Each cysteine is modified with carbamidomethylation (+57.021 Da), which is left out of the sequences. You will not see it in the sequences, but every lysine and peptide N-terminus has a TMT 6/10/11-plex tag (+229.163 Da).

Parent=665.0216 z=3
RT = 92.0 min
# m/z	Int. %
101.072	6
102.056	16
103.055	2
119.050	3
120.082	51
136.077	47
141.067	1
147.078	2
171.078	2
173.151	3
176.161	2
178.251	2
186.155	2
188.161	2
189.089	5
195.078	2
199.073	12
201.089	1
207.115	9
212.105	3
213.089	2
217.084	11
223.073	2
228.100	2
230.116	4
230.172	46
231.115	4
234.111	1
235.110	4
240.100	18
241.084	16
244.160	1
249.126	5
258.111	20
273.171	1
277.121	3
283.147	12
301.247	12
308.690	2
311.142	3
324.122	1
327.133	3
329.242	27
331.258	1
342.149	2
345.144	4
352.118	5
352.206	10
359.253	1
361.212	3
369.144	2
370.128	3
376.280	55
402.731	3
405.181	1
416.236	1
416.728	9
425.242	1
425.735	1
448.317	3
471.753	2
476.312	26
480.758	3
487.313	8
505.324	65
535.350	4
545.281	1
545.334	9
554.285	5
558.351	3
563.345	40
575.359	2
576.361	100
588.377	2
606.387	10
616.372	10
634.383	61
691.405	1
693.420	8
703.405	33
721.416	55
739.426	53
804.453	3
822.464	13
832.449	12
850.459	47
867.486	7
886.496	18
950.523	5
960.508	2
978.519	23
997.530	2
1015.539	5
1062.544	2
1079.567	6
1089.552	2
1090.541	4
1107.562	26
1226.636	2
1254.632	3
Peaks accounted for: 576.361 is y3, 505.324 is y2, 634.383 is b4, 721.416 is b5, 376.280 is y1, 739.426 is y4, 120.082 is Imm-F, 850.459 is b6, 136.077 is Imm-Y, 230.172 is intact tag, 563.345 is b3, 703.405 is b5-18, 329.242 is b1, 1107.562 is b8, 476.312 is b2, 978.519 is b7, 258.111 is EQ internal, 240.100 is EQ-18 internal, 886.496 is y5, 102.056 is Imm-E, 822.464 is a6, 301.247 is a1, 199.073 is SE-18 internal, 832.449 is b6-18, 283.147 is FY-28 internal, 217.084 is SE internal, 606.387 is a4, 616.372 is b4-18, 545.334 is b3-18, 207.115 is FS-28 internal, 693.420 is a5, 487.313 is y2-18, 101.072 is Imm-Q, 1079.567 is a8, 950.523 is a7, 249.126 is EF-28 internal, 1015.539 is y6, 189.089 is SE-28 internal, 535.350 is a3, 1090.541 is b8-17, 235.110 is FS internal, 230.116 is EQ-28 internal, 345.144 is SEQ internal, 1254.632 is b9, 311.142 is FY internal, 558.351 is y3-18, 448.317 is a2, 327.133 is SEQ-18 internal, 277.121 is EF internal, 361.212 is y4-18(2+), 1226.636 is a9, 960.508 is b7-18, 997.530 is y6-18, 1089.552 is b8-18, 405.181 is QEF internal, 359.253 is y1-17, 201.089 is AE internal, 244.160 is y2-18(2+)
Top hit: VFSASEQEFYAEK (0.99)
Modified residues: only the fixed ones | Elemental formula: C86[13C]8H139N17[15N]2O28 | Theoretical neutral mass: 1992.0246 Da | Precursor error: +9.2 ppm | Share of listed intensity explained: 89% | Bond coverage: 12 of 12 | Protein match: Uncharacterized protein (Dhaf_1141, B8FZX6) | Species: Desulfitobacterium hafniense | Neutral mass: 1992.043 Da

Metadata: organism=Desulfitobacterium hafniense DCB-2. Recorded for this sample: strain: DCB-2; material: cells; extract: OFF-Gel peptide fraction; fraction: 01. Proteolysis: trypsin. The spectra come from Orbitrap Fusion Lumos, and fragmentation was by HCD.